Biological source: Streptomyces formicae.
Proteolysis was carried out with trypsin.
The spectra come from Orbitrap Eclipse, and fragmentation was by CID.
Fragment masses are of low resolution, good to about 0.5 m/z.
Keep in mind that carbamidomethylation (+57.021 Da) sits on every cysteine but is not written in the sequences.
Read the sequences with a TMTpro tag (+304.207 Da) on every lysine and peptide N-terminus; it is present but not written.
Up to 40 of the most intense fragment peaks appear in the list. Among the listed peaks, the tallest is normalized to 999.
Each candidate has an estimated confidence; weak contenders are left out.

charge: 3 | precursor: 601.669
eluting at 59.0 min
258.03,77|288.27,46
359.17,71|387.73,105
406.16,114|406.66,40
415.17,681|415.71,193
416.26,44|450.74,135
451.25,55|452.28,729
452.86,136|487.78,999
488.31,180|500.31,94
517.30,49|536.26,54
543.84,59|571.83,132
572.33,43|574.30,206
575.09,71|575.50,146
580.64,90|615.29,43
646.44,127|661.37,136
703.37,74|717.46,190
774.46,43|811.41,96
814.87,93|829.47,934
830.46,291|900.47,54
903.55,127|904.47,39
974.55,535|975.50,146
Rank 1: EVLAGEAPASGTQLR 0.99
Mods: only the fixed ones
Formula: C71[13C]7H132N20[15N]2O26
Calculated monoisotopic mass: 1801.9859 Da
Explained intensity: 84%
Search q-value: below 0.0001
Protein match: Ferredoxin reductase (KY5_2586c, A0A291Q848)
Protein positions: 50-64
Measured neutral mass: 1801.985 Da
Ions assigned:
  288.27 y2
  387.73 b5^2
  406.16 y8-H2O^2 or a1
  415.17 y8^2
  450.74 y9^2
  452.28 b6^2
  487.78 b7^2
  500.31 y4-NH3
  517.30 y4
  536.26 b8^2
  543.84 y11^2
  571.83 b9^2
  574.30 y5
  615.29 b10^2
  646.44 b3
  661.37 y6
  717.46 b4
  774.46 b5
  811.41 y8-H2O
  814.87 b14^2
  829.47 y8
  830.46 y8 isotope
  900.47 y9
  903.55 b6
  904.47 b6 isotope
  974.55 b7
  975.50 b7 isotope